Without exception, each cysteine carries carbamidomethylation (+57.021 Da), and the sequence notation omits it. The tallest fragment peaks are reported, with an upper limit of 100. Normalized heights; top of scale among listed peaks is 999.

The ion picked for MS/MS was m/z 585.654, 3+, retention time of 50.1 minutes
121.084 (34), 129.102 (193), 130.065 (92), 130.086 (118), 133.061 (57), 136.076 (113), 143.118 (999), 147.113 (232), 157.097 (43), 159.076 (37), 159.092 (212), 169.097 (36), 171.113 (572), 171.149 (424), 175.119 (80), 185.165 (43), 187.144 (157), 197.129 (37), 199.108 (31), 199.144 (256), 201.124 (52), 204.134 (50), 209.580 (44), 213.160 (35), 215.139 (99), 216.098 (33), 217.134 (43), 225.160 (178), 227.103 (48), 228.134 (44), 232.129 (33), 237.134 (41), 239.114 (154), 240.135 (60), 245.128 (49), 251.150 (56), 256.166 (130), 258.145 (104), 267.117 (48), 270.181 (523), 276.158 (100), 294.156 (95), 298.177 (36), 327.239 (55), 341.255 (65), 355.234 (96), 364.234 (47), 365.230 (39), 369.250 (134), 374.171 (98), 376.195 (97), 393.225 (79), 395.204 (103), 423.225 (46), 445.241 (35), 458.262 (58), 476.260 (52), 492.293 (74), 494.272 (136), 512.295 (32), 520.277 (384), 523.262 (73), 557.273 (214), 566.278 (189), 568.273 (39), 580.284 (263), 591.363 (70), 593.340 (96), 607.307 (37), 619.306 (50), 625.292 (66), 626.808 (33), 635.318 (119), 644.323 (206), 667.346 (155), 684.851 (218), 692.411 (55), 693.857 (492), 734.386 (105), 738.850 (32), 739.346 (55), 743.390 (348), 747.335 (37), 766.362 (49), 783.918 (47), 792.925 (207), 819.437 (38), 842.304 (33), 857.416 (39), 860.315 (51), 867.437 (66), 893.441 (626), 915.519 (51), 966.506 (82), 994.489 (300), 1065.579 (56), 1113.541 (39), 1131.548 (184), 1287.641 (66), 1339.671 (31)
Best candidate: GLVVVGVHTPEFPFEK
Confidence in the match: firm
Modified residues: none
Molecular formula: C84H127N19O22
Calculated monoisotopic mass: 1753.9403 Da
Intensity explained: 71%
Interpreted peaks: 129.10: y(1)-H2O | 130.09: y(1)-NH3 | 143.12: a(2) | 147.11: y(1) | 157.10: int(VG) | 171.11: b(2) | 171.15: int(VV-CO) | 185.17: int(LV-CO) | 199.11: int(TP) | 199.14: int(VV) | 213.16: int(LV) | 217.13: int(FP-CO) | 227.10: int(PE) | 237.13: int(VH) | 239.11: int(HT) | 245.13: int(FP) | 256.17: int(VVG) | 258.15: y(2)-H2O | 270.18: b(3) | 276.16: y(2) | 294.16: int(GVH) | 341.26: a(4) | 355.23: int(VVVG) | 369.25: b(4) | 374.17: int(PEF) | 393.23: int(VGVH) | 395.20: int(GVHT) | 423.23: y(3) | 520.28: y(4) | 557.27: y(9)-H2O 2+ | 566.28: y(9) 2+ | 635.32: y(11)-H2O 2+ | 644.32: y(11) 2+ | 667.35: y(5) | 684.85: y(12)-H2O 2+ | 693.86: y(12) 2+ | 734.39: y(13)-H2O 2+ | 743.39: y(13) 2+ | 747.34: int(PEFPFE) | 783.92: y(14)-H2O 2+ | 792.93: y(14) 2+ | 893.44: y(7) | 994.49: y(8) | 1113.54: y(9)-H2O | 1131.55: y(9) | 1287.64: y(11)

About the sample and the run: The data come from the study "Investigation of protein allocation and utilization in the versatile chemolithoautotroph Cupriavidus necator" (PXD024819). The analysed material came from Cupriavidus necator H16. enzyme=trypsin. These are HCD spectra acquired on Q Exactive HF.